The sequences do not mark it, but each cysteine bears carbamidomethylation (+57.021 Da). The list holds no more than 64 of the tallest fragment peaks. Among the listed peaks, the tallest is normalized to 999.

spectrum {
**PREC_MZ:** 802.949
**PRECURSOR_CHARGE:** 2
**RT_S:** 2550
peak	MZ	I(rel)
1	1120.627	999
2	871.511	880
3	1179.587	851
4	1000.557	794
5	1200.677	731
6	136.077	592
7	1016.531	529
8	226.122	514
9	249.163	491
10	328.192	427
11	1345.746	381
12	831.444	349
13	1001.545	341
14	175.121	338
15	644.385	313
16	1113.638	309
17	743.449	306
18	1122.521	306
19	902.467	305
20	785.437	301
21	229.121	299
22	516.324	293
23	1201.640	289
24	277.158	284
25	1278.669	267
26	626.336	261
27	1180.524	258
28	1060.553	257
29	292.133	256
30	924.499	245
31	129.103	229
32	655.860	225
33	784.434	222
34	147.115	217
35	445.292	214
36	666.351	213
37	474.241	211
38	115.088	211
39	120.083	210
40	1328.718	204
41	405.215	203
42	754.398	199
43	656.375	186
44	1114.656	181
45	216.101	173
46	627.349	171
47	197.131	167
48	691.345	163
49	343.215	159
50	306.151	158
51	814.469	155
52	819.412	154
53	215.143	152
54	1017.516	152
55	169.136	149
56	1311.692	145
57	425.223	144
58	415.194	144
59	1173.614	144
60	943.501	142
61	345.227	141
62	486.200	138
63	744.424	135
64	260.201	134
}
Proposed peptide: IYQSLEGAVQAGQLK
Est. probability: 0.99
Theoretical neutral mass: 1603.8570 Da
Matched intensity: 37%
Backbone bonds with an ion: 10 of 14
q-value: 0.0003
Order taken from the database: I1-Y2, G7-A8, A11-Q13
Ions assigned: y1-H2O at 129.103, imm Y at 136.077, y1 at 147.115, a2 at 249.163, y2 at 260.201, b2 at 277.158, b3 at 405.215, b4-H2O at 474.241, y5 at 516.324, y6-NH3 at 627.349, y6 at 644.385, y13-H2O^2+ at 655.860, y7 at 743.449, y9 at 871.511, b9-H2O at 943.501, y10 at 1000.557, y11 at 1113.638, y12 at 1200.677, y13-NH3 at 1311.692, y13 at 1328.718

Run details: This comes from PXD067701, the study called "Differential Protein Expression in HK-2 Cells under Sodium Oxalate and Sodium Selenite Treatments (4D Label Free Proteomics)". The sample was obtained from Homo sapiens. Sample details: strain: HK-2; material: cells. The proteins underwent trypsin digestion. Fragmentation by HCD; spectra measured on Q Exactive.